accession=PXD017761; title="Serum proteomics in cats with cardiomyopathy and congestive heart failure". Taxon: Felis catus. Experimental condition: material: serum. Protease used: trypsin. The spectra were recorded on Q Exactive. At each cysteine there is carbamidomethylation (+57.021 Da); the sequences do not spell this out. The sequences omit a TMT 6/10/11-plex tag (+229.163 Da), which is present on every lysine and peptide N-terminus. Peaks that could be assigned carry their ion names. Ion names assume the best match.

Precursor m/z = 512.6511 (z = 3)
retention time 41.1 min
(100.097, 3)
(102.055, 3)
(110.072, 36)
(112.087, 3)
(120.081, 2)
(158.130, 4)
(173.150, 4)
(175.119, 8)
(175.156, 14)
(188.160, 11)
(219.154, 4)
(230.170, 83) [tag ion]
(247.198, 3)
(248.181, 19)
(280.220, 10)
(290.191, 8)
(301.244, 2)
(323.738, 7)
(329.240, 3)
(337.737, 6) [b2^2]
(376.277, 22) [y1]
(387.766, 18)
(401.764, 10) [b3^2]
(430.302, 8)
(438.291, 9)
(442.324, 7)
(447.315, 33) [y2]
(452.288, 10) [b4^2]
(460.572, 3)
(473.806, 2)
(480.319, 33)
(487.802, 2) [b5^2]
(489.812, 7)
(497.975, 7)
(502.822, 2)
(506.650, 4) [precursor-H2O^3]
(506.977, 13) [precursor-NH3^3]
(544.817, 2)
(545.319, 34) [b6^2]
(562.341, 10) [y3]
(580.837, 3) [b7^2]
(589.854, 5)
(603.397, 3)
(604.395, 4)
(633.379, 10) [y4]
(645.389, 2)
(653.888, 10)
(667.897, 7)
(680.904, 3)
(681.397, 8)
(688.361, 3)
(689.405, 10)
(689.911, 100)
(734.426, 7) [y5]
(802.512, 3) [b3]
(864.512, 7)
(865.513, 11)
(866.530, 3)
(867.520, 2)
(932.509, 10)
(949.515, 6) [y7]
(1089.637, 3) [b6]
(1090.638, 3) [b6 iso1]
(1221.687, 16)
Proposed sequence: KSQTADAK (confidence 99%)
Mods: only the fixed ones
Chemical formula: C58[13C]12H121N14[15N]3O20
Mass error: +1.8 ppm
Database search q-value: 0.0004
From protein: Inter-alpha-trypsin inhibitor heavy chain 2 (ITIH2, A0ABI7Y5K4)
Protein positions: 367-374
Observed mass: 1534.931 Da
Specificity: one end was not made by the enzyme